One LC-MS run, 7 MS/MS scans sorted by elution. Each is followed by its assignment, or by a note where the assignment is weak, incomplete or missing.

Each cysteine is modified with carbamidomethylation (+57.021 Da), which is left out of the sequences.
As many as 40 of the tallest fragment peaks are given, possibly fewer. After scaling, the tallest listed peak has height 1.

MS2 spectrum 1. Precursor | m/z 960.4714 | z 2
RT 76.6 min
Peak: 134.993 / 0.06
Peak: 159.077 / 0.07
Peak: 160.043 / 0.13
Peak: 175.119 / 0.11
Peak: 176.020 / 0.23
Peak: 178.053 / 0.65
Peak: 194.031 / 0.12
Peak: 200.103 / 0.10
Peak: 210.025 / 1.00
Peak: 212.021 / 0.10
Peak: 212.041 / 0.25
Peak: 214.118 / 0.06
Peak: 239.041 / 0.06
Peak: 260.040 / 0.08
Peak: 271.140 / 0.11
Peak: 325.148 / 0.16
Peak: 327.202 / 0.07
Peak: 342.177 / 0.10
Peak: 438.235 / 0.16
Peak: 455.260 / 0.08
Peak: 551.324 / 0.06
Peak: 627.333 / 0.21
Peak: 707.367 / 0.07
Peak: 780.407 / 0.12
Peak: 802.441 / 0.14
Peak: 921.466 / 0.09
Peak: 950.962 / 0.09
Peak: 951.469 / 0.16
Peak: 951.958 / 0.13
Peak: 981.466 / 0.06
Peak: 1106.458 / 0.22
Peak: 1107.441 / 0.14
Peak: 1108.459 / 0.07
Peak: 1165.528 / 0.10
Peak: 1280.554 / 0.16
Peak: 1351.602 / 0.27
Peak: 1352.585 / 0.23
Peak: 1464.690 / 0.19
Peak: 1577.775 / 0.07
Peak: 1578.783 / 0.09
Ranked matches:
#1 QAAALLADEDVDETSSKR at M+1 (confidence 0.99)
Chemical formula: C78H131N23O33 | Explained intensity: 37%
Marked peaks:
Peak: 134.993 / 0.06 n/a
Peak: 159.077 / 0.07 n/a
Peak: 160.043 / 0.13 n/a
Peak: 175.119 / 0.11 y1
Peak: 176.020 / 0.23 n/a
Peak: 178.053 / 0.65 n/a
Peak: 194.031 / 0.12 n/a
Peak: 200.103 / 0.10 b2
Peak: 210.025 / 1.00 n/a
Peak: 212.021 / 0.10 n/a
Peak: 212.041 / 0.25 n/a
Peak: 214.118 / 0.06 internal-AAA
Peak: 239.041 / 0.06 n/a
Peak: 260.040 / 0.08 n/a
Peak: 271.140 / 0.11 b3
Peak: 325.148 / 0.16 b4-NH3
Peak: 327.202 / 0.07 internal-AAAL
Peak: 342.177 / 0.10 b4
Peak: 438.235 / 0.16 b5-NH3
Peak: 455.260 / 0.08 b5
Peak: 551.324 / 0.06 b6-NH3
Peak: 627.333 / 0.21 n/a
Peak: 707.367 / 0.07 y6
Peak: 780.407 / 0.12 n/a
Peak: 802.441 / 0.14 n/a
Peak: 921.466 / 0.09 y8
Peak: 950.962 / 0.09 p-H2O++
Peak: 951.469 / 0.16 p-NH3++
Peak: 951.958 / 0.13 n/a
Peak: 981.466 / 0.06 b10-NH3
Peak: 1106.458 / 0.22 n/a
Peak: 1107.441 / 0.14 n/a
Peak: 1108.459 / 0.07 n/a
Peak: 1165.528 / 0.10 y10
Peak: 1280.554 / 0.16 y11
Peak: 1351.602 / 0.27 y12
Peak: 1352.585 / 0.23 n/a
Peak: 1464.690 / 0.19 y13
Peak: 1577.775 / 0.07 y14
Peak: 1578.783 / 0.09 y14 isotope

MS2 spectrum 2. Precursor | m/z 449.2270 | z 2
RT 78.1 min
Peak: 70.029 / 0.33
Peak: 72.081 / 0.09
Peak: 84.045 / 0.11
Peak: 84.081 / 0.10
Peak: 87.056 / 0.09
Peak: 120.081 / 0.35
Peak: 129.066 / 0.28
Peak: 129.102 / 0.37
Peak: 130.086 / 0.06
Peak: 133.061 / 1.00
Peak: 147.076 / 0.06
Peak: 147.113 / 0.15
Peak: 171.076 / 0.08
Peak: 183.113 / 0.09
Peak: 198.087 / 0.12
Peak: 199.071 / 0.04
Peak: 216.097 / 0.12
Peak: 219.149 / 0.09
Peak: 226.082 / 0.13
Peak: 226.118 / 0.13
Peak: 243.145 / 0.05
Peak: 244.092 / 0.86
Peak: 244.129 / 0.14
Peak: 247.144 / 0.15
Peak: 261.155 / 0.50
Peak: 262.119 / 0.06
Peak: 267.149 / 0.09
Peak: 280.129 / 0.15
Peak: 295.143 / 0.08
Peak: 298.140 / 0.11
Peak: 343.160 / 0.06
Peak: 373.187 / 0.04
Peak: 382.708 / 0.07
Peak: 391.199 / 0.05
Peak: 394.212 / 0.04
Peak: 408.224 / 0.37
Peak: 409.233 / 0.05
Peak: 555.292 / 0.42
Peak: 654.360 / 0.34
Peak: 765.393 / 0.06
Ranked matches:
#1 DLNFFNK (confidence 0.50)
#2 NFEVFNK (confidence 0.45)
More than one sequence is compatible with the scan.
Marked peaks for the first candidate:
Peak: 70.029 / 0.33 n/a
Peak: 72.081 / 0.09 n/a
Peak: 84.045 / 0.11 n/a
Peak: 84.081 / 0.10 imm(K-NH3)
Peak: 87.056 / 0.09 imm(N)
Peak: 120.081 / 0.35 imm(F)
Peak: 129.066 / 0.28 n/a
Peak: 129.102 / 0.37 y1-H2O
Peak: 130.086 / 0.06 y1-NH3
Peak: 133.061 / 1.00 n/a
Peak: 147.076 / 0.06 n/a
Peak: 147.113 / 0.15 y1
Peak: 171.076 / 0.08 n/a
Peak: 183.113 / 0.09 n/a
Peak: 198.087 / 0.12 n/a
Peak: 199.071 / 0.04 n/a
Peak: 216.097 / 0.12 n/a
Peak: 219.149 / 0.09 n/a
Peak: 226.082 / 0.13 n/a
Peak: 226.118 / 0.13 n/a
Peak: 243.145 / 0.05 y2-H2O
Peak: 244.092 / 0.86 n/a
Peak: 244.129 / 0.14 y2-NH3
Peak: 247.144 / 0.15 n/a
Peak: 261.155 / 0.50 y2
Peak: 262.119 / 0.06 n/a
Peak: 267.149 / 0.09 n/a
Peak: 280.129 / 0.15 n/a
Peak: 295.143 / 0.08 n/a
Peak: 298.140 / 0.11 n/a
Peak: 343.160 / 0.06 b3
Peak: 373.187 / 0.04 n/a
Peak: 382.708 / 0.07 n/a
Peak: 391.199 / 0.05 y3-NH3
Peak: 394.212 / 0.04 n/a
Peak: 408.224 / 0.37 y3
Peak: 409.233 / 0.05 n/a
Peak: 555.292 / 0.42 y4
Peak: 654.360 / 0.34 n/a
Peak: 765.393 / 0.06 y6-NH3

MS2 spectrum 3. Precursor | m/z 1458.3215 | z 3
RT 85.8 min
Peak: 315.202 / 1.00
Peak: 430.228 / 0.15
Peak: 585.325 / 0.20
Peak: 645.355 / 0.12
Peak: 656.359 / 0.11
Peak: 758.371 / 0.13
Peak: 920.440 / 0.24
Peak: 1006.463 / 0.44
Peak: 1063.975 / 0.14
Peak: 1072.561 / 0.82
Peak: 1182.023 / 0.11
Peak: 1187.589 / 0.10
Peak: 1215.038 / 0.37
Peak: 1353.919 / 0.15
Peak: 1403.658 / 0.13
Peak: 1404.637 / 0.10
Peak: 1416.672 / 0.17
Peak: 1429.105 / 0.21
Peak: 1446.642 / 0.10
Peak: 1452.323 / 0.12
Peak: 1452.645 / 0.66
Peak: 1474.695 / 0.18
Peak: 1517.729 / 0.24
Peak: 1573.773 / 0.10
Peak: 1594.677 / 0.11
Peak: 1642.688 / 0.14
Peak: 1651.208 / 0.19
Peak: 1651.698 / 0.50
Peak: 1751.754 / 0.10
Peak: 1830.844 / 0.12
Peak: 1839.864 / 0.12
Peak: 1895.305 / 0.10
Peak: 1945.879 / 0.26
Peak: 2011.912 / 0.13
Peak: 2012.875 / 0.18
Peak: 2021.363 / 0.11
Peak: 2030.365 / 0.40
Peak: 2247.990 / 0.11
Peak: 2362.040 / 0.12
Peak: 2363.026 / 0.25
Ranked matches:
#1 IMRDPETGN[-17.0265]SRGFGFISYDSFEASDAAIEAMNGQYLCNR (confidence 0.30)
Marked peaks:
Peak: 315.202 / 1.00 n/a
Peak: 430.228 / 0.15 n/a
Peak: 585.325 / 0.20 n/a
Peak: 645.355 / 0.12 n/a
Peak: 656.359 / 0.11 n/a
Peak: 758.371 / 0.13 n/a
Peak: 920.440 / 0.24 n/a
Peak: 1006.463 / 0.44 b18++
Peak: 1063.975 / 0.14 b19++
Peak: 1072.561 / 0.82 n/a
Peak: 1182.023 / 0.11 n/a
Peak: 1187.589 / 0.10 n/a
Peak: 1215.038 / 0.37 n/a
Peak: 1353.919 / 0.15 n/a
Peak: 1403.658 / 0.13 n/a
Peak: 1404.637 / 0.10 n/a
Peak: 1416.672 / 0.17 n/a
Peak: 1429.105 / 0.21 n/a
Peak: 1446.642 / 0.10 n/a
Peak: 1452.323 / 0.12 p-H2O+++
Peak: 1452.645 / 0.66 p-NH3+++
Peak: 1474.695 / 0.18 n/a
Peak: 1517.729 / 0.24 n/a
Peak: 1573.773 / 0.10 n/a
Peak: 1594.677 / 0.11 n/a
Peak: 1642.688 / 0.14 n/a
Peak: 1651.208 / 0.19 n/a
Peak: 1651.698 / 0.50 n/a
Peak: 1751.754 / 0.10 b33-H2O++
Peak: 1830.844 / 0.12 b17-H2O
Peak: 1839.864 / 0.12 n/a
Peak: 1895.305 / 0.10 n/a
Peak: 1945.879 / 0.26 n/a
Peak: 2011.912 / 0.13 b18
Peak: 2012.875 / 0.18 y18
Peak: 2021.363 / 0.11 n/a
Peak: 2030.365 / 0.40 n/a
Peak: 2247.990 / 0.11 n/a
Peak: 2362.040 / 0.12 y21
Peak: 2363.026 / 0.25 y21 isotope

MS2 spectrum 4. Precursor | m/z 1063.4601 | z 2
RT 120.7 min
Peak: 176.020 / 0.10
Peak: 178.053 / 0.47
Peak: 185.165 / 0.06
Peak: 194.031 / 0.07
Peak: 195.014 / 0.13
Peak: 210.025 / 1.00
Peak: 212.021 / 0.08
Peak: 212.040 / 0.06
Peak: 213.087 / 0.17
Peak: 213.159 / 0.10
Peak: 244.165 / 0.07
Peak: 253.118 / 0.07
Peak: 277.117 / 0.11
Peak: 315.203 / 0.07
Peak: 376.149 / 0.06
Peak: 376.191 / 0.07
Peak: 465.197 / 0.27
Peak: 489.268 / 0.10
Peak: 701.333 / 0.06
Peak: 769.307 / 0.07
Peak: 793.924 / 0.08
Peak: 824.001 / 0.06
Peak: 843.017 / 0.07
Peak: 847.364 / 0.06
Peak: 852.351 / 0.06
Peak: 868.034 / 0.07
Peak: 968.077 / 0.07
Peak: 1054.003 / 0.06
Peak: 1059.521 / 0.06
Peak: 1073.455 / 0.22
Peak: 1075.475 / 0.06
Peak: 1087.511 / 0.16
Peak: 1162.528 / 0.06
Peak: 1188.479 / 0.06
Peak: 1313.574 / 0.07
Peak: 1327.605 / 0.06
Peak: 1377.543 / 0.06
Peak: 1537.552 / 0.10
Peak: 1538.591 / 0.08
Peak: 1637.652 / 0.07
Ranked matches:
#1 VLFEVCGMDPEAEDCQPK at M+2 (confidence 0.90)
Chemical formula: C89H138N22O32S3 | Explained intensity: 14%
Marked peaks:
Peak: 176.020 / 0.10 n/a
Peak: 178.053 / 0.47 n/a
Peak: 185.165 / 0.06 a2
Peak: 194.031 / 0.07 n/a
Peak: 195.014 / 0.13 n/a
Peak: 210.025 / 1.00 n/a
Peak: 212.021 / 0.08 n/a
Peak: 212.040 / 0.06 n/a
Peak: 213.087 / 0.17 n/a
Peak: 213.159 / 0.10 b2
Peak: 244.165 / 0.07 y2
Peak: 253.118 / 0.07 n/a
Peak: 277.117 / 0.11 n/a
Peak: 315.203 / 0.07 n/a
Peak: 376.149 / 0.06 n/a
Peak: 376.191 / 0.07 n/a
Peak: 465.197 / 0.27 n/a
Peak: 489.268 / 0.10 b4
Peak: 701.333 / 0.06 n/a
Peak: 769.307 / 0.07 n/a
Peak: 793.924 / 0.08 n/a
Peak: 824.001 / 0.06 n/a
Peak: 843.017 / 0.07 n/a
Peak: 847.364 / 0.06 y7
Peak: 852.351 / 0.06 n/a
Peak: 868.034 / 0.07 n/a
Peak: 968.077 / 0.07 n/a
Peak: 1054.003 / 0.06 n/a
Peak: 1059.521 / 0.06 n/a
Peak: 1073.455 / 0.22 y9
Peak: 1075.475 / 0.06 n/a
Peak: 1087.511 / 0.16 n/a
Peak: 1162.528 / 0.06 n/a
Peak: 1188.479 / 0.06 y10
Peak: 1313.574 / 0.07 n/a
Peak: 1327.605 / 0.06 n/a
Peak: 1377.543 / 0.06 n/a
Peak: 1537.552 / 0.10 n/a
Peak: 1538.591 / 0.08 n/a
Peak: 1637.652 / 0.07 n/a

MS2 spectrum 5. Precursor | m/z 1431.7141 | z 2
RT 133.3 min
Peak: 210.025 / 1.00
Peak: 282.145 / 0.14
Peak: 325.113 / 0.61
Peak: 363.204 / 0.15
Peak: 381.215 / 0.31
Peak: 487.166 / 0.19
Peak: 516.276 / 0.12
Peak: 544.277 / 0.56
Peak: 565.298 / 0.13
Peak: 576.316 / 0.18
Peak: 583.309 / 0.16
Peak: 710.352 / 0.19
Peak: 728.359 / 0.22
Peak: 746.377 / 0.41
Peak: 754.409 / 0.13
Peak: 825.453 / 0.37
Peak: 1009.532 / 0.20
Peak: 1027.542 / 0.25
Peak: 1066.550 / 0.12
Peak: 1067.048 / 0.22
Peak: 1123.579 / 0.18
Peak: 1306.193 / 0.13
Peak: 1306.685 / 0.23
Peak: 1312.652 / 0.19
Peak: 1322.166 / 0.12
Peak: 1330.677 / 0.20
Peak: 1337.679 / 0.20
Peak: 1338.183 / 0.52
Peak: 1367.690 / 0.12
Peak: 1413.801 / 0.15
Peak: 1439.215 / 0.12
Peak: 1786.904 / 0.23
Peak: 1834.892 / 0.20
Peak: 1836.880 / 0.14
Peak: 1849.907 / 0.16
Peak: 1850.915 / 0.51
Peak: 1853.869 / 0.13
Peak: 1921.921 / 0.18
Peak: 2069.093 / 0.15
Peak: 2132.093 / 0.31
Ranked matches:
#1 TTPPSVYPLAPGSAAQ[+0.9840]TN[+0.9840]SMVTLGCLVK (confidence 0.25)
#2 TTPPSVYPLAPGSAAQTN[+0.9840]SMVTLGCLVK at M+1 (confidence 0.15)
#3 TTPPSVYPLAPGSAAQ[+0.9840]TNSMVTLGCLVK at M+1 (confidence 0.05)
Either deamidation, or the instrument picked a heavier isotope.
Marked peaks for the first candidate:
Peak: 210.025 / 1.00 n/a
Peak: 282.145 / 0.14 b3-H2O
Peak: 325.113 / 0.61 n/a
Peak: 363.204 / 0.15 n/a
Peak: 381.215 / 0.31 internal-PPSV
Peak: 487.166 / 0.19 n/a
Peak: 516.276 / 0.12 n/a
Peak: 544.277 / 0.56 internal-PPSVY
Peak: 565.298 / 0.13 b6-H2O
Peak: 576.316 / 0.18 y5
Peak: 583.309 / 0.16 b6
Peak: 710.352 / 0.19 n/a
Peak: 728.359 / 0.22 b7-H2O
Peak: 746.377 / 0.41 b7
Peak: 754.409 / 0.13 n/a
Peak: 825.453 / 0.37 n/a
Peak: 1009.532 / 0.20 b10-H2O
Peak: 1027.542 / 0.25 b10
Peak: 1066.550 / 0.12 n/a
Peak: 1067.048 / 0.22 n/a
Peak: 1123.579 / 0.18 n/a
Peak: 1306.193 / 0.13 n/a
Peak: 1306.685 / 0.23 n/a
Peak: 1312.652 / 0.19 n/a
Peak: 1322.166 / 0.12 y26-NH3++
Peak: 1330.677 / 0.20 y26++
Peak: 1337.679 / 0.20 n/a
Peak: 1338.183 / 0.52 n/a
Peak: 1367.690 / 0.12 n/a
Peak: 1413.801 / 0.15 n/a
Peak: 1439.215 / 0.12 n/a
Peak: 1786.904 / 0.23 n/a
Peak: 1834.892 / 0.20 n/a
Peak: 1836.880 / 0.14 n/a
Peak: 1849.907 / 0.16 n/a
Peak: 1850.915 / 0.51 n/a
Peak: 1853.869 / 0.13 n/a
Peak: 1921.921 / 0.18 n/a
Peak: 2069.093 / 0.15 n/a
Peak: 2132.093 / 0.31 n/a

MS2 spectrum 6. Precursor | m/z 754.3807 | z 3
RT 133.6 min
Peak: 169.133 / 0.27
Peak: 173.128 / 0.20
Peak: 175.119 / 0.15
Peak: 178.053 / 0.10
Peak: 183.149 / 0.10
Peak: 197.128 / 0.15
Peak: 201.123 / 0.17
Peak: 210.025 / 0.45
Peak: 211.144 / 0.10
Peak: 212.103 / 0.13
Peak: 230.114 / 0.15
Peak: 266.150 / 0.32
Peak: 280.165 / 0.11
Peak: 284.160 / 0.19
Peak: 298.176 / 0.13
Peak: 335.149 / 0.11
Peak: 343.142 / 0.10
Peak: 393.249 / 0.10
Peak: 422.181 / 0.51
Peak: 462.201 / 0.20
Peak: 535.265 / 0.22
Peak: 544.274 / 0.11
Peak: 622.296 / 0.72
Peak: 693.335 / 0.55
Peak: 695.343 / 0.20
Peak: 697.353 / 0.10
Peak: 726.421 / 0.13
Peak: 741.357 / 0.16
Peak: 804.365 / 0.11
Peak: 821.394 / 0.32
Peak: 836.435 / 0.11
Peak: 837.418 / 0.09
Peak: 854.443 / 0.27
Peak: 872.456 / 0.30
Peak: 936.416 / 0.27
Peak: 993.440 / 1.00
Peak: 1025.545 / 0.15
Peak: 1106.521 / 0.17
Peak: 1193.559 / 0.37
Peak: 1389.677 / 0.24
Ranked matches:
#1 MTQTPLSLPVSLGDQASISCR (confidence 0.99)
Chemical formula: C94H161N27O33S2 | Explained intensity: 86% | Peptide ends: one end was not made by the enzyme
Marked peaks:
Peak: 169.133 / 0.27 internal-PV-CO
Peak: 173.128 / 0.20 internal-LS-CO
Peak: 175.119 / 0.15 y1
Peak: 178.053 / 0.10 n/a
Peak: 183.149 / 0.10 internal-PL-CO
Peak: 197.128 / 0.15 internal-PV
Peak: 201.123 / 0.17 internal-LS
Peak: 210.025 / 0.45 n/a
Peak: 211.144 / 0.10 internal-PL
Peak: 212.103 / 0.13 internal-TQ-H2O
Peak: 230.114 / 0.15 internal-TQ
Peak: 266.150 / 0.32 internal-PVS-H2O
Peak: 280.165 / 0.11 internal-PLS-H2O
Peak: 284.160 / 0.19 internal-PVS
Peak: 298.176 / 0.13 internal-PLS
Peak: 335.149 / 0.11 y2
Peak: 343.142 / 0.10 b3-H2O
Peak: 393.249 / 0.10 n/a
Peak: 422.181 / 0.51 y3
Peak: 462.201 / 0.20 b4
Peak: 535.265 / 0.22 y4
Peak: 544.274 / 0.11 n/a
Peak: 622.296 / 0.72 y5
Peak: 693.335 / 0.55 y6
Peak: 695.343 / 0.20 y13++
Peak: 697.353 / 0.10 n/a
Peak: 726.421 / 0.13 n/a
Peak: 741.357 / 0.16 b7-H2O
Peak: 804.365 / 0.11 y7-NH3
Peak: 821.394 / 0.32 y7
Peak: 836.435 / 0.11 n/a
Peak: 837.418 / 0.09 n/a
Peak: 854.443 / 0.27 b8-H2O
Peak: 872.456 / 0.30 b8
Peak: 936.416 / 0.27 y8
Peak: 993.440 / 1.00 y9
Peak: 1025.545 / 0.15 n/a
Peak: 1106.521 / 0.17 y10
Peak: 1193.559 / 0.37 y11
Peak: 1389.677 / 0.24 y13

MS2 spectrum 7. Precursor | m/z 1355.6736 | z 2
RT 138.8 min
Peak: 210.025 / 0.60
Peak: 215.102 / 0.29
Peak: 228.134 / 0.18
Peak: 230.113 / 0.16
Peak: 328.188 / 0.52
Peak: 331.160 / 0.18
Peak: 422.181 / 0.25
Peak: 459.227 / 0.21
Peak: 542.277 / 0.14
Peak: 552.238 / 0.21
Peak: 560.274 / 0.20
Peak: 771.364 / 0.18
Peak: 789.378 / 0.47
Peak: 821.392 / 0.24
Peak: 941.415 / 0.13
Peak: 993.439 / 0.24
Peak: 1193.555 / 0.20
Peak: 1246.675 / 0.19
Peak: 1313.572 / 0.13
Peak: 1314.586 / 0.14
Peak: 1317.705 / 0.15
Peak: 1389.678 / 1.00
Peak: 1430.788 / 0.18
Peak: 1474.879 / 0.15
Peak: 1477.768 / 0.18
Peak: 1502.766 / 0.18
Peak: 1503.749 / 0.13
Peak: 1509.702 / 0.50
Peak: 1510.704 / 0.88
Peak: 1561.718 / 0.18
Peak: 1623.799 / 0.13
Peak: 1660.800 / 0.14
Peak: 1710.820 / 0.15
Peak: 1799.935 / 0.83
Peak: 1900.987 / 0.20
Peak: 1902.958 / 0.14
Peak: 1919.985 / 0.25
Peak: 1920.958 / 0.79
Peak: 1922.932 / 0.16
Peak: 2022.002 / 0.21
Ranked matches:
#1 VQLAETYLKEAALGDANADAINTGNF at M+1 (confidence 0.60)
Marked peaks:
Peak: 210.025 / 0.60 n/a
Peak: 215.102 / 0.29 n/a
Peak: 228.134 / 0.18 b2
Peak: 230.113 / 0.16 n/a
Peak: 328.188 / 0.52 n/a
Peak: 331.160 / 0.18 n/a
Peak: 422.181 / 0.25 n/a
Peak: 459.227 / 0.21 n/a
Peak: 542.277 / 0.14 n/a
Peak: 552.238 / 0.21 y5
Peak: 560.274 / 0.20 n/a
Peak: 771.364 / 0.18 n/a
Peak: 789.378 / 0.47 n/a
Peak: 821.392 / 0.24 n/a
Peak: 941.415 / 0.13 n/a
Peak: 993.439 / 0.24 n/a
Peak: 1193.555 / 0.20 n/a
Peak: 1246.675 / 0.19 b11
Peak: 1313.572 / 0.13 n/a
Peak: 1314.586 / 0.14 n/a
Peak: 1317.705 / 0.15 b12
Peak: 1389.678 / 1.00 n/a
Peak: 1430.788 / 0.18 b13
Peak: 1474.879 / 0.15 n/a
Peak: 1477.768 / 0.18 n/a
Peak: 1502.766 / 0.18 n/a
Peak: 1503.749 / 0.13 n/a
Peak: 1509.702 / 0.50 n/a
Peak: 1510.704 / 0.88 n/a
Peak: 1561.718 / 0.18 n/a
Peak: 1623.799 / 0.13 n/a
Peak: 1660.800 / 0.14 n/a
Peak: 1710.820 / 0.15 n/a
Peak: 1799.935 / 0.83 n/a
Peak: 1900.987 / 0.20 n/a
Peak: 1902.958 / 0.14 n/a
Peak: 1919.985 / 0.25 n/a
Peak: 1920.958 / 0.79 n/a
Peak: 1922.932 / 0.16 n/a
Peak: 2022.002 / 0.21 n/a

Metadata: The sample was sourced from Nicotiana benthamiana. Experimental condition: material: leaves; extract: immunoprecipitation. Cleavage enzyme: trypsin. What were the spectra measured on? Q Exactive.